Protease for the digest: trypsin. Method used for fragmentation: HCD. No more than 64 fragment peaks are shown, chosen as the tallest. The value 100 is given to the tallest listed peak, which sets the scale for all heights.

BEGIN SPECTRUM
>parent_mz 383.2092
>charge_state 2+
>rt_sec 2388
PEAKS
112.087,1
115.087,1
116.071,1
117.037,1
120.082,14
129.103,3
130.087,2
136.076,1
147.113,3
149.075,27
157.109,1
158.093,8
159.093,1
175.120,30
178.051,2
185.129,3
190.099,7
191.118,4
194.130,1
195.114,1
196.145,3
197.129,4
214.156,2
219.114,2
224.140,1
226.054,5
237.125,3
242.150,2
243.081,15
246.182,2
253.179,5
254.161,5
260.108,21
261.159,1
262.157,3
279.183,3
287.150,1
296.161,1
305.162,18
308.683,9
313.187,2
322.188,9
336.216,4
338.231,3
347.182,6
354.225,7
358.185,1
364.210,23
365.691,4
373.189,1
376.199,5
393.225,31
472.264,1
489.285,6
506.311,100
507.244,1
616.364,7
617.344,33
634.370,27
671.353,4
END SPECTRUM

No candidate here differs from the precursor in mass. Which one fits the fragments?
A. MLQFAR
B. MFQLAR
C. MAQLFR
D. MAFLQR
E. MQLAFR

E, namely MQLAFR. How many b and y ions does each candidate match? 4 for A, 2 for B, 3 for C, 2 for D and 7 for E.

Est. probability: 99%
Fragment matches: imm. R-NH3 (112.09), imm. F (120.08), y1-H2O (157.11), y1-NH3 (158.09), y1 (175.12), internal LA (185.13), internal AF-CO (191.12), internal QL-CO (214.16), internal AF (219.11), internal QL (242.15), b2-NH3 (243.08), b2 (260.11), y2-NH3 (305.16), internal QLA (313.19), y2 (322.19), b3 (373.19), y3-NH3 (376.20), y3 (393.23), y4-NH3 (489.29), y4 (506.31), y5-NH3 (617.34), y5 (634.37)